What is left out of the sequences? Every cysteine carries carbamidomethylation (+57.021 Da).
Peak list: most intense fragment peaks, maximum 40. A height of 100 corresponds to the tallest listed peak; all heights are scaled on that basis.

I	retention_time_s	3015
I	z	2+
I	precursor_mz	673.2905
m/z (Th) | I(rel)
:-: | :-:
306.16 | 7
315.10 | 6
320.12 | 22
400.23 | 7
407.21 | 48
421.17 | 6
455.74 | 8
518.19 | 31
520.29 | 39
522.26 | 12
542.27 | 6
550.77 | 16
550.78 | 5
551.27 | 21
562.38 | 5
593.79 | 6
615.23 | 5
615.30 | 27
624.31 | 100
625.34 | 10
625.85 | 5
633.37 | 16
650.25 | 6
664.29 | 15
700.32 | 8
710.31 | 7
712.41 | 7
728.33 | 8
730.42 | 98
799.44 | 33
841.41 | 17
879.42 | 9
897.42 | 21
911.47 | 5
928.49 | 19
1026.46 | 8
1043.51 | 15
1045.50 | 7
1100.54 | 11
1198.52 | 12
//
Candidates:
#1 FGDES[Phospho]PLLTMR, almost certain
PTMs: phosphorylation on S5 | Explained intensity: 80% | Backbone bonds with an ion: 8 of 10 | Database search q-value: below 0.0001 | Protein match: BTB/POZ domain-containing protein 7 (BTBD7, Q9P203) | Residues: 718-728 | Taxon: Homo sapiens | Order not fixed by the main ion series: G2-D3, M10-R11
Ion assignments: 306.16: y2, 320.12: b3, 400.23: y7-98^2+, 407.21: y3, 518.19: b5-98, 520.29: y4, 522.26: y9-98^2+, 550.77: y10-98^2+, 615.23: b6-98, 624.31: p-98^2+, 633.37: y5, 664.29: p-18^2+, 712.41: y6-18, 728.33: b7-98, 730.42: y6, 799.44: y7-98, 841.41: b8-98, 879.42: y7-18, 897.42: y7, 928.49: y8-98, 1026.46: y8, 1043.51: y9-98, 1100.54: y10-98, 1198.52: y10

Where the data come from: Species sampled: Homo sapiens. Proteolysis was carried out with trypsin. MS instrument: autoflex.